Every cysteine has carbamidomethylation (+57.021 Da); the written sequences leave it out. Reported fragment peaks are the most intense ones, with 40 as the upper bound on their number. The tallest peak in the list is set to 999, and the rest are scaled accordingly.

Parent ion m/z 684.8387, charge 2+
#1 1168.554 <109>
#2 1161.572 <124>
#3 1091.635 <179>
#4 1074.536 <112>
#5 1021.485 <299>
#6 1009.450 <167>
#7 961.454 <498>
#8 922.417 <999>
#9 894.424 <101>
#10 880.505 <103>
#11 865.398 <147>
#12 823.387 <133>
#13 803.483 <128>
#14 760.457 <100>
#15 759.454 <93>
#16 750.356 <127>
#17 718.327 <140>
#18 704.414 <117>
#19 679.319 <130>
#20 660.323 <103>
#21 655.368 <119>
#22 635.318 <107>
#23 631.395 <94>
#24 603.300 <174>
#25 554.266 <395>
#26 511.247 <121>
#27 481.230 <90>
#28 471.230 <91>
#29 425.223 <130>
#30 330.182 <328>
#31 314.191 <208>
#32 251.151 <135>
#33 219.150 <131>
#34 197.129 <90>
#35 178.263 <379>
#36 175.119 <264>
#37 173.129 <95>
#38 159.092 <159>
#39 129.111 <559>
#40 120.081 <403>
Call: LSFVGFDQYHR
Confidence: 99%
Other candidates: none
Modified residues: none
Elemental formula: C64H89N17O17
Calculated mass: 1367.6622 Da
Precursor mass error: +0.4 ppm
Explained intensity: 39%
Cleavages seen: 7 of 10
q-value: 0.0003
Protein's organism: Rhizobium etli
Order not shown by the fragments: L1-S2, Q8-H10
Assigned peaks:
ion	m/z
y7	922.417
imm. F	120.081
b3-H2O	330.182
y8	1021.485
y1	175.119
y4	603.300
y6	865.398
y5	718.327
y8++	511.247
y9	1168.554
a2	173.129

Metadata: The sample was taken from Rhizobium etli CFN 42. Cleaved with trypsin. Acquired on LTQ with HCD.